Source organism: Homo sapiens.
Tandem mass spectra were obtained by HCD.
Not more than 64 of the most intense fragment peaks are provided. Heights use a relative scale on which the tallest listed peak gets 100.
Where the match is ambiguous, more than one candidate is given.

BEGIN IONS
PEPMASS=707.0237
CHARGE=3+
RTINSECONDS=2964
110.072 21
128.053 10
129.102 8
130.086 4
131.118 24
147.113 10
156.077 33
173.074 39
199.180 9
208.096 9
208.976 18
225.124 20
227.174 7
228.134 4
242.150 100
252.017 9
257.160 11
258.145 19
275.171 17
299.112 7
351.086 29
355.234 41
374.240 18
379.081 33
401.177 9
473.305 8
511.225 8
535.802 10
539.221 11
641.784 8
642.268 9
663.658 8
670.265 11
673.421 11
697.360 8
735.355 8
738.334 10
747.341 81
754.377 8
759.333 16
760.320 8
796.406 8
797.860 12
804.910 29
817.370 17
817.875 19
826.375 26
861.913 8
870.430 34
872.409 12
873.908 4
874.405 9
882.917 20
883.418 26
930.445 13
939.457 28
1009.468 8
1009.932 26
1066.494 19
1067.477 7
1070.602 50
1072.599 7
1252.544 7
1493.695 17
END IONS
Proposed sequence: LQLLGTPGSWGHITEQSGTH, 99%
Calculated monoisotopic mass: 2118.0494 Da; Protein: Putative aspartate aminotransferase, cytoplasmic 2 (GOT1L1, Q8NHS2); Protein positions: 332-351; Species: Homo sapiens; Precursor neutral mass: 2118.049 Da; Stretches of unproven order: L1-Q2, P7-W10, T14-Q16, S17-T19
Marked peaks: [(156.077, "y1"), (401.177, "y4"), (759.333, "y7"), (872.409, "y8"), (1009.468, "y9"), (1066.494, "y10"), (747.341, "y14++"), (797.860, "y15++"), (826.375, "y16++"), (882.917, "y17++"), (939.457, "y18++"), (242.150, "b2"), (355.234, "b3"), (511.225, "y5-H2O"), (738.334, "y14-H2O++"), (817.370, "y16-H2O++"), (873.908, "y17-H2O++"), (874.405, "y17-NH3++"), (225.124, "b2-NH3"), (199.180, "LL-CO internal"), (227.174, "LL internal"), (110.072, "imm. H"), (817.875, "y16-H2O++ 13C"), (883.418, "y17++ 13C")]